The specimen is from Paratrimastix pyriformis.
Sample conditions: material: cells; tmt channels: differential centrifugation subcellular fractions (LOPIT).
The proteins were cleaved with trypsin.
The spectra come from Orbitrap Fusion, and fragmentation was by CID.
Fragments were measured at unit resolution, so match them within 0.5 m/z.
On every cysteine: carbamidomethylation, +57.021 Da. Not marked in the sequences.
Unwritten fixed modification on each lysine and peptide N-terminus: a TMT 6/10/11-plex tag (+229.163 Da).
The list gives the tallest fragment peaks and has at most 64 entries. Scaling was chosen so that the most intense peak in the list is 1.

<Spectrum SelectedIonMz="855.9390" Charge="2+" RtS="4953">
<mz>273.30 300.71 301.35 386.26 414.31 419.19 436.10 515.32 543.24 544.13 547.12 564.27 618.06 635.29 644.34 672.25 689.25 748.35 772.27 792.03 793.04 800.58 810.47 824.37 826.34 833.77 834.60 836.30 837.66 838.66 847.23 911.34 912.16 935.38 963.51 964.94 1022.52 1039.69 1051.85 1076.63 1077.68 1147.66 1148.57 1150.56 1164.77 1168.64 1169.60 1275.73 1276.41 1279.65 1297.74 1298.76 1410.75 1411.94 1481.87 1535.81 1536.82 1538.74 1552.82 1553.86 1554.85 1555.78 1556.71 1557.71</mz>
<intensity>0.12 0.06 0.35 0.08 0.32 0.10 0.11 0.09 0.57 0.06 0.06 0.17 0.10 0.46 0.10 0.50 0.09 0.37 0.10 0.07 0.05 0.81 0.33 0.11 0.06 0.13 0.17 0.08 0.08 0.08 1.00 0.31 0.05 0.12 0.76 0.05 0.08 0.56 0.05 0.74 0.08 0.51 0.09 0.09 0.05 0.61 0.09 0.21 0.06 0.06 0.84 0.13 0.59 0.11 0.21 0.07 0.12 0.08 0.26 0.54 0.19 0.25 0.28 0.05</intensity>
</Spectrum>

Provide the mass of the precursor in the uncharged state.
The value is 1709.863 Da, the product of (m/z − 1.00728) and 2.

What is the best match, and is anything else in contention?
AIEEQYLAQCTR (very strong, 99%)

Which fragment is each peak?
[(273.30, "a1"), (301.35, "b1"), (386.26, "a2"), (414.31, "b2"), (419.19, "y3-17"), (436.10, "y3"), (515.32, "a3"), (543.24, "b3"), (544.13, "b3 M+1"), (547.12, "y4-17"), (564.27, "y4"), (635.29, "y5"), (644.34, "a4"), (672.25, "b4"), (748.35, "y6"), (800.58, "b5"), (847.23, "precursor-18^2+"), (911.34, "y7"), (912.16, "y7 M+1"), (963.51, "b6"), (1022.52, "y8-17"), (1039.69, "y8"), (1076.63, "b7"), (1077.68, "b7 M+1"), (1147.66, "b8"), (1148.57, "b8 M+1"), (1150.56, "y9-18"), (1168.64, "y9"), (1169.60, "y9 M+1"), (1275.73, "b9"), (1279.65, "y10-18"), (1297.74, "y10"), (1298.76, "y10 M+1"), (1410.75, "y11"), (1411.94, "y11 M+1"), (1536.82, "b11")]

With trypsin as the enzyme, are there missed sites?
No missed cleavages.

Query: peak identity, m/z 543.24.
The signal at m/z 543.24 is annotated b3: the first 3 residues (AIE), charge 1+.

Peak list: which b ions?
b1, b2, b3, b4, b5, b6, b7, b8, b9 and b11.